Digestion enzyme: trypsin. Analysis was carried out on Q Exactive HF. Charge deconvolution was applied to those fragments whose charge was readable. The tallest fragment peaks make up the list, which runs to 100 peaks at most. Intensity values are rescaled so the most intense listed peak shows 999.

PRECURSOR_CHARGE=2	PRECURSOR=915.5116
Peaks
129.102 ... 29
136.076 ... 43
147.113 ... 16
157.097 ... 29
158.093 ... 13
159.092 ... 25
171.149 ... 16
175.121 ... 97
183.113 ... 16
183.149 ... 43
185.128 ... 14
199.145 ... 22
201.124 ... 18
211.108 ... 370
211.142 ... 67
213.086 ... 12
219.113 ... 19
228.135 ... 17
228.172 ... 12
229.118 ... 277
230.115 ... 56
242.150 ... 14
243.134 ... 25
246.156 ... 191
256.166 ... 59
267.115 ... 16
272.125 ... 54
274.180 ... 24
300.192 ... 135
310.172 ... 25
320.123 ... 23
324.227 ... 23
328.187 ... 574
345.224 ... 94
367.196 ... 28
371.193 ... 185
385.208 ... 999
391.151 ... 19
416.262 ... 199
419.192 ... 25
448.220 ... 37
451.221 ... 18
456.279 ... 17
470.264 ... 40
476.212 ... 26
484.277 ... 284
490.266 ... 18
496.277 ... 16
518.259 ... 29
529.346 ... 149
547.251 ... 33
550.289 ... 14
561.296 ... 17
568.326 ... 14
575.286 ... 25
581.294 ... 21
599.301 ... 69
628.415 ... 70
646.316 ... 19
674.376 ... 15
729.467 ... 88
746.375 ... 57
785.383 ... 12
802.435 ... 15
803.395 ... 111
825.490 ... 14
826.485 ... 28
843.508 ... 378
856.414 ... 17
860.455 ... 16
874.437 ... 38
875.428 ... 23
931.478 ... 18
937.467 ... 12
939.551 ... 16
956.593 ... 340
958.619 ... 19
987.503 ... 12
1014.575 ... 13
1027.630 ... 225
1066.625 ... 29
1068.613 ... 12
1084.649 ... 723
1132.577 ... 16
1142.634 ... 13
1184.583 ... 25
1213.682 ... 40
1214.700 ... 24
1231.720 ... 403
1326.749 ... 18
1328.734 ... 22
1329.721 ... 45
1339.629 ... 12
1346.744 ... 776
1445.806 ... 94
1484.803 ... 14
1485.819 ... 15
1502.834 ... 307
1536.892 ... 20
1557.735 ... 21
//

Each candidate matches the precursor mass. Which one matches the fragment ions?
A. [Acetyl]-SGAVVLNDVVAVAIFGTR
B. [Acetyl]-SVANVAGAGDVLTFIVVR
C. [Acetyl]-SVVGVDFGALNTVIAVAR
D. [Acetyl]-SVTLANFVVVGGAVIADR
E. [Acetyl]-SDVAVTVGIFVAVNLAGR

C.

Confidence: confident
What each peak is:
385.21: b(4)
1346.74: y(13)
1084.65: y(11)
328.19: b(3)
1231.72: y(12)
843.51: y(8)
211.11: b(2)-H2O
956.59: y(9)
1502.83: y(15)
484.28: b(5)
229.12: b(2)
1027.63: y(10)
416.26: y(4)
246.16: y(2)
371.19: int VGVD
529.35: y(5)
300.19: a(3)
803.40: b(8)
175.12: y(1)
345.22: y(3)
1445.81: y(14)
729.47: y(7)
628.42: y(6)
599.30: b(6)
256.17: int VVG
746.38: b(7)
272.13: int GVD
1329.72: y(13)-NH3
874.44: b(9)
157.10: int VG
129.10: int VG-CO
367.20: b(4)-H2O
826.49: y(8)-NH3
419.19: int GVDF
1214.70: y(12)-NH3
320.12: int DFG
199.15: int VV
1328.73: y(13)-H2O
581.29: b(6)-H2O
201.12: a(2)
228.14: int LN
456.28: a(5)
856.41: b(9)-H2O
171.15: int VV-CO
825.49: y(8)-H2O
242.15: int GAL
185.13: int AL
158.09: y(1)-NH3
785.38: b(8)-H2O